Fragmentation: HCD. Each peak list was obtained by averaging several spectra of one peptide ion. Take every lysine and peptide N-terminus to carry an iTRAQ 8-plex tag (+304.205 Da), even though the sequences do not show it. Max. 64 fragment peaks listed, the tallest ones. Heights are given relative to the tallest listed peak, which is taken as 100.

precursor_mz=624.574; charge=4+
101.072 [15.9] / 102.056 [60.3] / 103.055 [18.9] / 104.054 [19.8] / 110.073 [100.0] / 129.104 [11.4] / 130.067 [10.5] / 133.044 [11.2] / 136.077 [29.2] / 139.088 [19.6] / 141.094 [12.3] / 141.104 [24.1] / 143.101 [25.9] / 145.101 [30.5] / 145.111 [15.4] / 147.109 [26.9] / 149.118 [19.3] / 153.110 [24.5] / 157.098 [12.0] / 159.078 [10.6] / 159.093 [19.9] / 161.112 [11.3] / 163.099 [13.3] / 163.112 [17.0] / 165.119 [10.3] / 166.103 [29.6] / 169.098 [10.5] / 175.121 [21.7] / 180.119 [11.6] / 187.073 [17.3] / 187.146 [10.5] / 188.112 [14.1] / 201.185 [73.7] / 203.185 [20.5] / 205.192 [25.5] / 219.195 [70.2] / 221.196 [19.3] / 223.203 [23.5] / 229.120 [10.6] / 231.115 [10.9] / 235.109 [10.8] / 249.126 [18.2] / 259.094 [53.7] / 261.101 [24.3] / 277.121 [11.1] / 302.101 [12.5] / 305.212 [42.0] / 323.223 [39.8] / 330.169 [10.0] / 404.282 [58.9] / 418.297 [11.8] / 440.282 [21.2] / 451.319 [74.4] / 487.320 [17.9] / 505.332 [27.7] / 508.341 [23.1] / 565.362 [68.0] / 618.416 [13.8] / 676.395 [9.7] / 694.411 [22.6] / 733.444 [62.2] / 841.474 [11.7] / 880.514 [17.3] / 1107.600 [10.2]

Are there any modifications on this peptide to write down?
Nope.

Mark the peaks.
451.319 (y1) | 508.341 (y2) | 565.362 (y3) | 694.411 (y4) | 841.474 (y5) | 404.282 (b1) | 505.332 (b2) | 618.416 (b3) | 733.444 (b4) | 880.514 (b5) | 676.395 (y4-H2O) | 487.320 (b2-H2O) | 1107.600 (b8-H2O) | 302.101 (int. DGE) | 330.169 (int. TID) | 102.056 (E immonium) | 305.212 (intact tag)

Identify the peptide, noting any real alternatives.
* VTIDFTGSVDGEEFEGGK [firm]

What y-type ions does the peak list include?
y1, y2, y3, y4 and y5.